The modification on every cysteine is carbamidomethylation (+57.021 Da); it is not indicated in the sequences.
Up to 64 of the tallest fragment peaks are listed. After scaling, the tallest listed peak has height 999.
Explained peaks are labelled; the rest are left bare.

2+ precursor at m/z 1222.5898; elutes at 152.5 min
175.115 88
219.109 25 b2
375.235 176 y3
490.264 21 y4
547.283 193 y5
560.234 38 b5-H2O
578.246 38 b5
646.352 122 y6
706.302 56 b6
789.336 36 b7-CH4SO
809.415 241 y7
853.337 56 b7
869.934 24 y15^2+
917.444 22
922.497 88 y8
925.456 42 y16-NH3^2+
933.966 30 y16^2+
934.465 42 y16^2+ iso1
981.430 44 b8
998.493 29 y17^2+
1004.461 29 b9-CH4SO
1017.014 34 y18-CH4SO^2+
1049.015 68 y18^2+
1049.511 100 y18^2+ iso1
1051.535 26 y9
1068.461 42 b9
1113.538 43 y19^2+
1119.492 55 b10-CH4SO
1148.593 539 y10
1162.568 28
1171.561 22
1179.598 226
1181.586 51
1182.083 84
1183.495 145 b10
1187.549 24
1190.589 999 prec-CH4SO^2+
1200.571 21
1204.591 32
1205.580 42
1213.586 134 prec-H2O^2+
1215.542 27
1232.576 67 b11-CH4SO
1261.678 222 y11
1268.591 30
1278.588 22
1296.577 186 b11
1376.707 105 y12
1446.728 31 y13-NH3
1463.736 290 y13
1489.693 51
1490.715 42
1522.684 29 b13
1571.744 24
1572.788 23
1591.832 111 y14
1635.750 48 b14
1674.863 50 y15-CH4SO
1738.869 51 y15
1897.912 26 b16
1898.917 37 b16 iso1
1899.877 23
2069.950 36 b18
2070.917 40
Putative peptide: AFETEQM(ox)KSDLPEIYVGDTVR
Confidence in the match: 0.99
Bond coverage: 17 of 20
Neutral mass: 2443.165 Da

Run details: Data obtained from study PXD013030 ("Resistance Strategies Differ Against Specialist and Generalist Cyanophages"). Experimental condition: organism: Synechococcus; treatment: cyanophage infection. Proteins were proteolysed with trypsin. Instrument: Q Exactive, HCD.